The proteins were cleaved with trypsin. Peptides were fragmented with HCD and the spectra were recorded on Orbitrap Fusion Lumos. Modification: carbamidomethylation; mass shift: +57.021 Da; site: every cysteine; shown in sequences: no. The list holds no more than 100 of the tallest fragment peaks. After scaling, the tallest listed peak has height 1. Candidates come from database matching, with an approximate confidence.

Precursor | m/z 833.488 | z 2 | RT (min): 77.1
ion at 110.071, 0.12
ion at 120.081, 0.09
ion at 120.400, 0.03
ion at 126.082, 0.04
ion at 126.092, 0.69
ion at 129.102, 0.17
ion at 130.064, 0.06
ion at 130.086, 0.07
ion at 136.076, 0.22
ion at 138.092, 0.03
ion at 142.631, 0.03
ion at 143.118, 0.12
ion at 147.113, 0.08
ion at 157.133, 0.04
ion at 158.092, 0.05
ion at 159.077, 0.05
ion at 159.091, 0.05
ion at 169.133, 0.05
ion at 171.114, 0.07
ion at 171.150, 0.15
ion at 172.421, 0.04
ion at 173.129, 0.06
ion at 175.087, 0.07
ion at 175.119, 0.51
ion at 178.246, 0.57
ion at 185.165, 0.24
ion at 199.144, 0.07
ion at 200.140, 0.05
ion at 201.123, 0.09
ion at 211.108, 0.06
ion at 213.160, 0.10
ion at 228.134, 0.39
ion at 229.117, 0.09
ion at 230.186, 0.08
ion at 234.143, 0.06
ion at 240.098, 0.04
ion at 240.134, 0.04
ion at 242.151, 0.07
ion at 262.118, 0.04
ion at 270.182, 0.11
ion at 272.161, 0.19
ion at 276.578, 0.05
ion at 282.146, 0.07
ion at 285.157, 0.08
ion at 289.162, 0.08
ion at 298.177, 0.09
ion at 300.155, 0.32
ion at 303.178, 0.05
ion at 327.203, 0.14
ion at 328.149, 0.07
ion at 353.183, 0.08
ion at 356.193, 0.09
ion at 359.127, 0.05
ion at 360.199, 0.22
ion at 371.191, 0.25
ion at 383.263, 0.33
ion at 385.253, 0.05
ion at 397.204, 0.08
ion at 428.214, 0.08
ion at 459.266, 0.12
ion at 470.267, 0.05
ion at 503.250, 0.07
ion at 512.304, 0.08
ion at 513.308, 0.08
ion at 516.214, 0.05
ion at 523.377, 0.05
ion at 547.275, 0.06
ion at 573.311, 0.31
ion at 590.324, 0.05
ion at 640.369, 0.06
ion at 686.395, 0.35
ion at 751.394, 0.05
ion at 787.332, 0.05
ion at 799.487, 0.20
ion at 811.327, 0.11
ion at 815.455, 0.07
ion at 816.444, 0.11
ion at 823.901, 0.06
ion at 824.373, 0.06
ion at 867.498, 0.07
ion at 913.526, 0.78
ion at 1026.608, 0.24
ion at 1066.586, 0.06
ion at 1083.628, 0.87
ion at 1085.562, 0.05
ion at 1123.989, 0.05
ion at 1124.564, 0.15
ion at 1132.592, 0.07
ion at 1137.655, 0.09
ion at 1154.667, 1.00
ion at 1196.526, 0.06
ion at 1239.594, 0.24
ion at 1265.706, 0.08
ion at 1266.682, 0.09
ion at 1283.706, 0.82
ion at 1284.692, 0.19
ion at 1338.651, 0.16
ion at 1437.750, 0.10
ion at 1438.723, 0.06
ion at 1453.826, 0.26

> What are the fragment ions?
175.119 y1 +R; 289.162 y2 +N; 360.199 y3 +A; 459.266 y4 +V; 573.311 y5 +N; 686.395 y6 +I; 799.487 y7 +I; 913.526 y8 +N; 1026.608 y9 +I; 1083.628 y10 +G; 1154.667 y11 +A; 1283.706 y12 +E; 1453.826 y13 +K[Acetyl]; 213.160 b2 +LV; 383.263 b3 +K[Acetyl]; 512.304 b4 +E; 640.369 b6 +AG; 867.498 b8 +IN; 158.092 y1-17; 1265.706 y12-18; 1266.682 y12-17; 185.165 a2; 171.114 internal GI; 200.140 internal IN-28; 228.134 internal IN; 242.151 internal AGI; 270.182 internal VK[Acetyl]; 272.161 internal K[Acetyl]E-28; 282.146 internal K[Acetyl]E-18; 285.157 internal GIN; 300.155 internal K[Acetyl]E; 327.203 internal INV; 353.183 internal K[Acetyl]EA-18; 356.193 internal AGIN; 371.191 internal K[Acetyl]EA; 428.214 internal K[Acetyl]EAG; 126.092 imm(K(ac)-17); 143.118 imm(K(ac))

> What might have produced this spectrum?
- LVK[Acetyl]EAGINIINVANR (confidence 0.90)

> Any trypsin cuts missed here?
Zero missed sites.

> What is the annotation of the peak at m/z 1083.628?
m/z 1083.628 corresponds to y10, i.e. the last 10 residues (GINIINVANR), charge 1+.

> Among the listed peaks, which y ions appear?
y1, y2, y3, y4, y5, y6, y7, y8, y9, y10, y11, y12 and y13.